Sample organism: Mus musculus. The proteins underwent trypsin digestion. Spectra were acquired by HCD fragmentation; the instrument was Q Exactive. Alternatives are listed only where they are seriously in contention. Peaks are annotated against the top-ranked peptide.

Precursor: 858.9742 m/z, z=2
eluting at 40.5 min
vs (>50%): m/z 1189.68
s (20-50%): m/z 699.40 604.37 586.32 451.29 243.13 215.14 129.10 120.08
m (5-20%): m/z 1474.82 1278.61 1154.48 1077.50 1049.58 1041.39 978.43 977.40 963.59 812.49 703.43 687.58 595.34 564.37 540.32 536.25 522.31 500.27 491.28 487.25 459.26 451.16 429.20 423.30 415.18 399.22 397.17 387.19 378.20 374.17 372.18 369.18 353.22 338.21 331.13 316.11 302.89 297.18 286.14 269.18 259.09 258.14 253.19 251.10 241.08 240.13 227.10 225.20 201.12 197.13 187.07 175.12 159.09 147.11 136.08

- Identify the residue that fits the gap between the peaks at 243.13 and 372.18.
  The residue matching the gap of 129.05 is glutamate (E), residue mass 129.04.

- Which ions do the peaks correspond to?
  147.11 = y1 +K, 378.20 = y4 +SSG, 491.28 = y5 +I, 604.37 = y6 +L, 703.43 = y7 +V, 963.59 = y9 +FL, 1189.68 = y11 +PQ[Deamidated], 595.34 = y11++, 1474.82 = y14 +EGV, 243.13 = b2 +IE, 372.18 = b3 +E, 429.20 = b4 +G, 129.10 = y1-H2O, 215.14 = a2, 286.14 = internal EGV, 316.11 = internal EEG, 374.17 = internal PQ[Deamidated]F, 415.18 = internal EEGV, 487.25 = internal PQ[Deamidated]FL, 586.32 = internal PQ[Deamidated]FLV, 699.40 = internal PQ[Deamidated]FLVL, 120.08 = immonium F

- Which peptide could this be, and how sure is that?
  IEEGVPQ[Deamidated]FLVLISSGK - 98%

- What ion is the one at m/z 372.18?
  m/z 372.18: b3, the first 3 residues (IEE), charge 1+.